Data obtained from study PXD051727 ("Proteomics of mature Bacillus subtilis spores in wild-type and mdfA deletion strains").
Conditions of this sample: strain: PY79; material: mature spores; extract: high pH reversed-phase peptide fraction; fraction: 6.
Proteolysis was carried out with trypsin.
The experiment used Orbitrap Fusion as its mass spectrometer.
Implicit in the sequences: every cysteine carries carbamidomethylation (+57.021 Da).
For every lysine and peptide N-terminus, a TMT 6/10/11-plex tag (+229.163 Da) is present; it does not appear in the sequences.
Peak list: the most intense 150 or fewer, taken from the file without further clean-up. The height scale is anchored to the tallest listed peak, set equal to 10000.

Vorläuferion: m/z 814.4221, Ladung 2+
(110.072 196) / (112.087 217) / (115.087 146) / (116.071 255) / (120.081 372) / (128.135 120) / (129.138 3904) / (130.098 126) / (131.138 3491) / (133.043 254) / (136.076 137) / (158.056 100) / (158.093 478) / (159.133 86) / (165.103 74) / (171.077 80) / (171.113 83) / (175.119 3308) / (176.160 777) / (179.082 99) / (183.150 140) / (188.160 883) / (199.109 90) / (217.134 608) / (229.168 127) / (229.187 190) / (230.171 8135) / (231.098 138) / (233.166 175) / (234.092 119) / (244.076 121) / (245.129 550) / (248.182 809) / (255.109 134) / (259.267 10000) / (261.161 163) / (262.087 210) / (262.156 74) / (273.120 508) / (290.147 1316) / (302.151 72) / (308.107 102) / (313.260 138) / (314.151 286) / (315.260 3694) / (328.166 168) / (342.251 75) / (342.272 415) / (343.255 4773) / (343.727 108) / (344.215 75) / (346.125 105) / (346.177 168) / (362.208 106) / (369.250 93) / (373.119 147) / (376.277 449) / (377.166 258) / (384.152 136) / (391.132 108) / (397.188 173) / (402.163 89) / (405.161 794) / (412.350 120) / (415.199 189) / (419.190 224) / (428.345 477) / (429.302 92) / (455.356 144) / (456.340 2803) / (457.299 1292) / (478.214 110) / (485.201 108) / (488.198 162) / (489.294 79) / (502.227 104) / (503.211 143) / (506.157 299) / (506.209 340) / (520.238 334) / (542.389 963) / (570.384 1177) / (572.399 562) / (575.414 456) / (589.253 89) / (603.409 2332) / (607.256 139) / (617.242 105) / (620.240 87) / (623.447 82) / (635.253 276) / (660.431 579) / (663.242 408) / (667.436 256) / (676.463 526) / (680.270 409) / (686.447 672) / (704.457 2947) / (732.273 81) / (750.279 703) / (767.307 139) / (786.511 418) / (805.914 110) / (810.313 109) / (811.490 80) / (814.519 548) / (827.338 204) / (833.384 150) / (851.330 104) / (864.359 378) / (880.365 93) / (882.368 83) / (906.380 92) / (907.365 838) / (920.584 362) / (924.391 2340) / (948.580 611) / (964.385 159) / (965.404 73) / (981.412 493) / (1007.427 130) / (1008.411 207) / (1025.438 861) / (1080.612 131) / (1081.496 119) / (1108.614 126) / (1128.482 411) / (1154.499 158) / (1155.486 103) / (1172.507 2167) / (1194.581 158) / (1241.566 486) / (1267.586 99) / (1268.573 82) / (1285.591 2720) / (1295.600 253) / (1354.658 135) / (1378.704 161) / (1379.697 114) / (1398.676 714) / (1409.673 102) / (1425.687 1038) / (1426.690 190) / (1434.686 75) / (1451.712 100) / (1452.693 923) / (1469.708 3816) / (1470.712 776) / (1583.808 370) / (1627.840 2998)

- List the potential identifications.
  IIFTPFCTEDR
Conf.: almost certain

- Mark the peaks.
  [(112.087, "R-NH3 immonium"), (120.081, "F immonium"), (128.135, "tag reporter"), (129.138, "tag reporter"), (131.138, "tag reporter"), (133.043, "C(cam) immonium"), (158.093, "y1-NH3+"), (171.113, "TP-CO internal"), (175.119, "y1+"), (199.109, "TP internal"), (217.134, "PF-CO internal"), (230.171, "cleaved tag"), (231.098, "TE internal"), (233.166, "IF-CO internal"), (234.092, "CT-CO internal"), (244.076, "CT-H2O internal"), (245.129, "PF internal"), (261.161, "IF internal"), (262.087, "CT internal"), (273.120, "y2-NH3+"), (290.147, "y2+"), (308.107, "FC internal"), (315.260, "a1+"), (328.166, "FTP-H2O internal"), (343.255, "b1+"), (346.125, "TED internal"), (346.177, "FTP internal"), (362.208, "IFT internal"), (373.119, "CTE-H2O internal"), (391.132, "CTE internal"), (402.163, "y3-NH3+"), (405.161, "PFC internal"), (419.190, "y3+"), (428.345, "a2+"), (456.340, "b2+"), (502.227, "y4-H2O+"), (503.211, "y4-NH3+"), (506.157, "CTED internal"), (506.209, "TPFC internal"), (520.238, "y4+"), (575.414, "a3+"), (603.409, "b3+"), (635.253, "PFCTE internal"), (663.242, "y5-NH3+"), (676.463, "a4+"), (680.270, "y5+"), (686.447, "b4-H2O+"), (704.457, "b4+"), (750.279, "PFCTED internal"), (805.914, "precursor-NH3++"), (810.313, "y6-NH3+"), (827.338, "y6+"), (906.380, "y7-H2O+"), (907.365, "y7-NH3+"), (920.584, "a6+"), (924.391, "y7+"), (948.580, "b6+"), (1007.427, "y8-H2O+"), (1008.411, "y8-NH3+"), (1025.438, "y8+"), (1080.612, "a7+"), (1108.614, "b7+"), (1154.499, "y9-H2O+"), (1155.486, "y9-NH3+"), (1172.507, "y9+"), (1267.586, "y10-H2O+"), (1268.573, "y10-NH3+"), (1285.591, "y10+"), (1627.840, "precursor+")]

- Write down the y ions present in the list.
  y1, y2, y3, y4, y5, y6, y7, y8, y9 and y10.

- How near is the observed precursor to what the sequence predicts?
  Using the theoretical m/z of 814.4212, one obtains an error of +1.1 ppm.

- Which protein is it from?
  Probable hydrolase YhcX (yhcX, P54608), residues 398 to 408.